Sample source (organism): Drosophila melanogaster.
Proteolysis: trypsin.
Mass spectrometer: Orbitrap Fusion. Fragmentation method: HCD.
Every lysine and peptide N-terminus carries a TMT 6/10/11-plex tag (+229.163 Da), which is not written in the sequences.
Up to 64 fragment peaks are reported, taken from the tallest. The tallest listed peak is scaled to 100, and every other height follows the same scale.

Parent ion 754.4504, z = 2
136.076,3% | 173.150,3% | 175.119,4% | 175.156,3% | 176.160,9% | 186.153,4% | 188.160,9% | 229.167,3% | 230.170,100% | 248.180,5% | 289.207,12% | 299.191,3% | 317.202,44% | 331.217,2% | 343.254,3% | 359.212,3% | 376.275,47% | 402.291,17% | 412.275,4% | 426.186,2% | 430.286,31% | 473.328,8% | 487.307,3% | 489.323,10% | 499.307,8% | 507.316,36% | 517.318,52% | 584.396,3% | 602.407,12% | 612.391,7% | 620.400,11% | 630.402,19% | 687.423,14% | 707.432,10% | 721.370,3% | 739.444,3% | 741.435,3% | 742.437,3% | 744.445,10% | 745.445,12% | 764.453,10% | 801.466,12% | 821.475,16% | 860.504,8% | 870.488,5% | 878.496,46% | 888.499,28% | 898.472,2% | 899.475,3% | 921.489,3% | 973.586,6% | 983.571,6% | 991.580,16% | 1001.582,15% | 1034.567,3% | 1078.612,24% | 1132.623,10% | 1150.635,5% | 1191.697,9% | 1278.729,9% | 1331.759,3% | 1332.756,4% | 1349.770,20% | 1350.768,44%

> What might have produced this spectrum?
SLSLGGGSIMK
Certainty: 99%

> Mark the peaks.
* 230.17 = whole tag
* 289.21 = a1+
* 317.20 = b1+
* 376.28 = y1+
* 402.29 = a2+
* 412.28 = b2-H2O+
* 430.29 = b2+
* 489.32 = a3+
* 499.31 = b3-H2O+
* 507.32 = y2+
* 517.32 = b3+
* 602.41 = a4+
* 612.39 = b4-H2O+
* 620.40 = y3+
* 630.40 = b4+
* 687.42 = b5+
* 707.43 = y4+
* 744.45 = b6+
* 745.45 = precursor-H2O++
* 764.45 = y5+
* 801.47 = b7+
* 821.48 = y6+
* 860.50 = a8+
* 870.49 = b8-H2O+
* 878.50 = y7+
* 888.50 = b8+
* 973.59 = a9+
* 983.57 = b9-H2O+
* 991.58 = y8+
* 1001.58 = b9+
* 1078.61 = y9+
* 1132.62 = b10+
* 1191.70 = y10+

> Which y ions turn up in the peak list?
y1, y2, y3, y4, y5, y6, y7, y8, y9 and y10.

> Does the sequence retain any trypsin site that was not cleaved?
It has none.